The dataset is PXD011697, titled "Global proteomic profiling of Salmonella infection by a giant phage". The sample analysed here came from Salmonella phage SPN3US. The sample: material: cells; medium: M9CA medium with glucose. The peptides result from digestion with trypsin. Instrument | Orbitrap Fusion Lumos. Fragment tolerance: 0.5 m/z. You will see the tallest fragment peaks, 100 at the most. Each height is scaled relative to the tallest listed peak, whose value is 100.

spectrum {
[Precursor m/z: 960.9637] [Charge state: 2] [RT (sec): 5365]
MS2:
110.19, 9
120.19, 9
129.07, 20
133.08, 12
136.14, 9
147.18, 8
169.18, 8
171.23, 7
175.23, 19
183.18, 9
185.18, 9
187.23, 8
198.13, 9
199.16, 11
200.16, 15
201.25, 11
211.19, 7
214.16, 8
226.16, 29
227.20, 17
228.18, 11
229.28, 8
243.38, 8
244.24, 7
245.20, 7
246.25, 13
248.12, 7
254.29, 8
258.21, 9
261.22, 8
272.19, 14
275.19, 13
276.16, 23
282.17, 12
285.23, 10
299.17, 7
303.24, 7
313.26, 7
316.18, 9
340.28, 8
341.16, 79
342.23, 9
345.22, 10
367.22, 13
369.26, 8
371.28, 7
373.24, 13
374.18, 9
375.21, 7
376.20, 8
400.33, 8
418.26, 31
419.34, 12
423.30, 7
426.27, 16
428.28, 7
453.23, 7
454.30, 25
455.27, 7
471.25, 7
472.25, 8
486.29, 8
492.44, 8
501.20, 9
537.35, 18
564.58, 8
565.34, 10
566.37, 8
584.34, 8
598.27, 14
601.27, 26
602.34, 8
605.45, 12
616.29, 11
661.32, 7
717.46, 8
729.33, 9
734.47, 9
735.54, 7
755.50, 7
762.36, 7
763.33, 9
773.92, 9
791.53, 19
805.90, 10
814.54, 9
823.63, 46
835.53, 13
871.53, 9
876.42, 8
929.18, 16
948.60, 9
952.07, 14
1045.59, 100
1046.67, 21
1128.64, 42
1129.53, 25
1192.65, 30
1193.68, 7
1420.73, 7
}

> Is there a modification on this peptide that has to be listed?
Yes: carbamidomethylation on C2 and oxidation on M7.

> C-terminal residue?
It is arginine (R).

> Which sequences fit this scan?
DC[Carbamidomethyl]PQDIM[Oxidation]PLTELFVAR
Certainty: near certain, 99%
Lower-ranked matches: none

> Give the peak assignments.
175.23 y1
246.25 y2
492.44 y4
605.45 y5
734.47 y6
835.53 y7
948.60 y8
1045.59 y9
1192.65 y10
1420.73 y12
823.63 y14++
276.16 b2
373.24 b3
501.20 b4
616.29 b5
729.33 b6
876.42 b7
717.46 y6-NH3
258.21 b2-H2O
598.27 b5-H2O
248.12 a2
345.22 a3 or y3
952.07 parent-H2O++
120.19 Imm-F
1046.67 y9 iso1
1193.68 y10 iso1

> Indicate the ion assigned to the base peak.
The ion observed at m/z 1045.59 is y9. It represents the last 9 residues (PLTELFVAR), charge 1+.

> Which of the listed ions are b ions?
b2, b3, b4, b5, b6 and b7.

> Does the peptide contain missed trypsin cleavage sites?
No missed sites.